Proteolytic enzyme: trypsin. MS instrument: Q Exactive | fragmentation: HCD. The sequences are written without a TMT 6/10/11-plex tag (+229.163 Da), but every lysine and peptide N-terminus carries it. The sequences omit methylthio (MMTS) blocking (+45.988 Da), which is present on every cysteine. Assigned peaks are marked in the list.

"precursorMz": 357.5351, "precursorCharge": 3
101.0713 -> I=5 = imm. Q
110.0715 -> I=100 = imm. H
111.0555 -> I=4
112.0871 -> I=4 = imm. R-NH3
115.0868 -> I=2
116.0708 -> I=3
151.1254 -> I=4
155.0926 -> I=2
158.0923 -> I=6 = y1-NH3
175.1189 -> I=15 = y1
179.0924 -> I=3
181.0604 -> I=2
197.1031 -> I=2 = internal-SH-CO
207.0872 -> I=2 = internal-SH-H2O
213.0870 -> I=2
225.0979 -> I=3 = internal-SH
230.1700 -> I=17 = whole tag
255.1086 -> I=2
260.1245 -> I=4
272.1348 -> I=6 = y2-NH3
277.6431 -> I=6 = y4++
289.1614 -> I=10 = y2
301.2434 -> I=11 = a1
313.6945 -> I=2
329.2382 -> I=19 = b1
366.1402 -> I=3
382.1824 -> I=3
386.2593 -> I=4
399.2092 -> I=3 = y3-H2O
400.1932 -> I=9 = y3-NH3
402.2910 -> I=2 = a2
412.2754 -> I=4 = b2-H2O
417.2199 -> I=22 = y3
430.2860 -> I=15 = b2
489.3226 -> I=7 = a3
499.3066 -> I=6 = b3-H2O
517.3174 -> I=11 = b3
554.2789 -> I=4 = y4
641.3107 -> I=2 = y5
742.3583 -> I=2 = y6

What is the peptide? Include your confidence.
- VTSHQNR, 99%

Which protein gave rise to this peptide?
Ubiquitin-like modifier-activating enzyme 1 (UBA1, Q29504), residues 545 to 551.

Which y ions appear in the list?
y1, y2, y3, y4, y5 and y6.

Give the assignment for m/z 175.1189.
Assignment for m/z 175.1189: y1, i.e. the last residue (R), charge 1+.